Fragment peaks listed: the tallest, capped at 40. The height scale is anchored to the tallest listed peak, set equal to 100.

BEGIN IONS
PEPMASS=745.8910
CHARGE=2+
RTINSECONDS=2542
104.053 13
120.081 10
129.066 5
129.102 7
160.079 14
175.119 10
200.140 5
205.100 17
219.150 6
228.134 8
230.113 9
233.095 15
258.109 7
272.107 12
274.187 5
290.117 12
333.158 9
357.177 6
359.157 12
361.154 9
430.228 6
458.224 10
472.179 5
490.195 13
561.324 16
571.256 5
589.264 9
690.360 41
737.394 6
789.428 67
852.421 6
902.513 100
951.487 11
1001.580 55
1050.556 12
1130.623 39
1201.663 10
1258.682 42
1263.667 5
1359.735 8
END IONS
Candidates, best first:
#1 MTGAEVLVEC(pam)LVR: likely, 75%
Assignments: {"175.119": "y1", "274.187": "y2", "690.360": "y5", "789.428": "y6", "902.513": "y7", "1001.580": "y8", "1130.623": "y9", "1201.663": "y10", "1258.682": "y11", "1359.735": "y12", "233.095": "b2", "290.117": "b3", "361.154": "b4", "490.195": "b5", "589.264": "b6", "272.107": "b3-H2O", "571.256": "b6-H2O", "205.100": "a2", "333.158": "a4", "129.066": "GA internal", "230.113": "TGA internal", "258.109": "GAE internal", "357.177": "GAEV internal", "359.157": "TGAE internal", "104.053": "imm(M)"}

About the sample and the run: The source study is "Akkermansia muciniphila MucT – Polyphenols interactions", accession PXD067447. The sample is from Akkermansia muciniphila ATCC BAA-835. The sample: strain: MucT (ATCC BAA-835); material: cells; medium: basal medium; treatment: vehicle control; time: 12 h. The enzyme used for digestion was trypsin. The instrument was Orbitrap Exploris 480, and the fragmentation method was HCD.